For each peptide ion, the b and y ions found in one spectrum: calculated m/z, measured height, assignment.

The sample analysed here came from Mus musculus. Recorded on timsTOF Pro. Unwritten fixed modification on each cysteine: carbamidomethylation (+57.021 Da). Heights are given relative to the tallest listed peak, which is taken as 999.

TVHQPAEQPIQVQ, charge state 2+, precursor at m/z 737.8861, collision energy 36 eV
584.340 <999> (y5)
891.432 <754> (b8)
374.203 <705> (y3)
466.241 <509> (b4)
338.182 <470> (b3)
634.331 <460> (b6)
763.373 <460> (b7)
563.294 <411> (b5)
1101.569 <353> (b10)
988.485 <284> (b9)
712.399 <196> (y6)

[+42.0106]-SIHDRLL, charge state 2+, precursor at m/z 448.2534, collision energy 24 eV
653.373 <999> (y5)
516.314 <354> (y4)
401.287 <314> (y3)
764.405 <298> (b6)
651.321 <266> (b5)
766.457 <238> (y6)
495.220 <193> (b4)
380.193 <93> (b3)

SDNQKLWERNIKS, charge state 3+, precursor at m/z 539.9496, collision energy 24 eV
587.341 <999> (y9^2+)
636.310 <940> (b10^2+)
708.391 <852> (y11^2+)
461.272 <813> (y4)
746.416 <793> (y6)
765.905 <725> (y12^2+)
436.717 <656> (b7^2+)
317.109 <509> (b3)
523.293 <490> (y8^2+)
579.289 <480> (b9^2+)
756.900 <450> (b12^2+)
692.852 <401> (b11^2+)

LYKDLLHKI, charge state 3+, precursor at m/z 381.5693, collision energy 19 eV
515.308 <999> (y8^2+)
397.256 <516> (y3)
433.777 <478> (y7^2+)
369.729 <270> (y6^2+)
738.451 <248> (y6)
633.361 <246> (b5)
506.303 <238> (b8^2+)
312.216 <222> (y5^2+)
520.277 <208> (b4)
623.424 <174> (y5)
442.255 <144> (b7^2+)
866.546 <104> (y7)
510.340 <96> (y4)

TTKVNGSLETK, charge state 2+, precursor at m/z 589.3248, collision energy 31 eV
748.384 <999> (y7)
847.452 <612> (y8)
377.203 <542> (y3)
331.198 <500> (b3)
577.319 <500> (y5)
490.287 <450> (y4)
634.341 <436> (y6)
975.547 <422> (y9)
430.266 <415> (b4)
544.309 <408> (b5)
801.446 <352> (b8)
930.489 <338> (b9)
1076.595 <274> (y10)
688.362 <267> (b7)

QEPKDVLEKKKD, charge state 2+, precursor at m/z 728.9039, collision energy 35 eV
598.283 <999> (b5)
390.235 <824> (y3)
760.456 <809> (y6)
974.552 <793> (y8)
1067.573 <761> (b9)
697.352 <698> (b6)
518.330 <380> (y4)
939.478 <301> (b8)
859.525 <174> (y7)
1102.647 <143> (y9)

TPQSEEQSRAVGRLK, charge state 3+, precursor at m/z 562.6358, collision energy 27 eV
636.855 <999> (y11^2+)
744.400 <351> (y13^2+)
572.333 <298> (y10^2+)
414.198 <280> (b4)
792.926 <266> (y14^2+)
680.371 <152> (y12^2+)
507.812 <131> (y9^2+)
643.425 <106> (y6)

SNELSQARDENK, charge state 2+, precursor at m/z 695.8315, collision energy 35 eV
331.125 <999> (b3)
732.363 <920> (y6)
1060.538 <911> (y9)
531.241 <823> (b5)
886.438 <715> (b8)
444.209 <646> (b4)
947.454 <588> (y8)
505.225 <470> (y4)
860.422 <470> (y7)
661.326 <441> (y5)
1001.465 <441> (b9)
659.299 <431> (b6)
730.337 <323> (b7)
390.198 <186> (y3)

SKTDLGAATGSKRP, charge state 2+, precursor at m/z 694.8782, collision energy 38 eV
844.464 <999> (y9)
957.548 <733> (y10)
787.442 <608> (y8)
545.293 <599> (b5)
845.436 <566> (b9)
317.182 <549> (b3)
432.209 <541> (b4)
544.320 <524> (y5)
716.405 <466> (y7)
602.314 <450> (b6)
645.368 <450> (y6)
1072.575 <433> (y11)
673.352 <400> (b7)
487.299 <225> (y4)

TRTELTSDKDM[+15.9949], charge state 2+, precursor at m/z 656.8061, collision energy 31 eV
789.410 <999> (b7)
702.378 <802> (b6)
488.246 <651> (b4)
611.234 <560> (y5)
524.202 <545> (y4)
601.330 <348> (b5)
904.437 <348> (b8)
1032.532 <348> (b9)

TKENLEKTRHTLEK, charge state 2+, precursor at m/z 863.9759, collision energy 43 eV
843.457 <999> (b7)
715.362 <711> (b6)
586.320 <594> (b5)
389.239 <558> (y3)
490.287 <549> (y4)
473.235 <504> (b4)
359.193 <441> (b3)
944.505 <423> (b8)
627.346 <369> (y5)
1012.590 <342> (y8)
884.495 <189> (y7)
783.447 <81> (y6)